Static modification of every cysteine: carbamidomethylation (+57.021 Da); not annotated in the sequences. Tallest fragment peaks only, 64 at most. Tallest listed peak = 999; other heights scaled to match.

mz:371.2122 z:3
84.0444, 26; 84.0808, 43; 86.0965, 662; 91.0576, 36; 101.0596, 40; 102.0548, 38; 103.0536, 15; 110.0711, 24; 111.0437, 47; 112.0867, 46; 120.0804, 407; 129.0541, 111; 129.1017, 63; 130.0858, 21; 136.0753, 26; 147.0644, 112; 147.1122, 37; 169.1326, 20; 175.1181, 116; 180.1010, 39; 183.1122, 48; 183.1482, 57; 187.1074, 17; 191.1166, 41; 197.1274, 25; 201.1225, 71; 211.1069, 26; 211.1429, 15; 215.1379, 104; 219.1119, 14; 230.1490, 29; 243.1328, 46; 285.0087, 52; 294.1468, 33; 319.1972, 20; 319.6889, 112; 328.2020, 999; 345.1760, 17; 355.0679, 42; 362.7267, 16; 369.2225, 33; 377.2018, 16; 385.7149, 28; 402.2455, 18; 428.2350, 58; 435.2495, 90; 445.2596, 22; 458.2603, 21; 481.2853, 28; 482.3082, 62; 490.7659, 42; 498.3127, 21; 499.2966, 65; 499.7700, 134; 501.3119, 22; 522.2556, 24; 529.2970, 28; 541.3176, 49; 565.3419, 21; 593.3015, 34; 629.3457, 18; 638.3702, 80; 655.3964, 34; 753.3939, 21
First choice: IEVDPINRR 0.99
Formula: C47H82N16O15
Calculated monoisotopic mass: 1110.6146 Da
Mass error: +0.2 ppm
Bonds covered: 6 of 8
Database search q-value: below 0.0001
Neutral mass: 1110.615 Da
Assigned peaks:
175.12: y1
445.26: y3
655.40: y5
328.20: y5 2+
385.71: y6 2+
435.25: y7 2+
499.77: y8 2+
243.13: b2
428.24: y3-NH3
541.32: y4-NH3
638.37: y5-NH3
319.69: y5-NH3 2+
753.39: y6-NH3
377.20: y6-NH3 2+
490.77: y8-H2O 2+
215.14: a2
183.15: internal PI-CO
211.14: internal PI
481.29: internal PINR
84.04: imm(E-H2O)
86.10: imm(L/I)
102.05: imm(E)
112.09: imm(R-NH3)

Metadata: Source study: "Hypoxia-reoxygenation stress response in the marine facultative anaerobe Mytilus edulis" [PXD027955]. Origin (species): Mytilus edulis. Recorded for this sample: material: digestive gland mitochondria; extract: phosphoprotein enrichment; treatment: normoxic control. Digestion protease: trypsin. MS used: Q Exactive.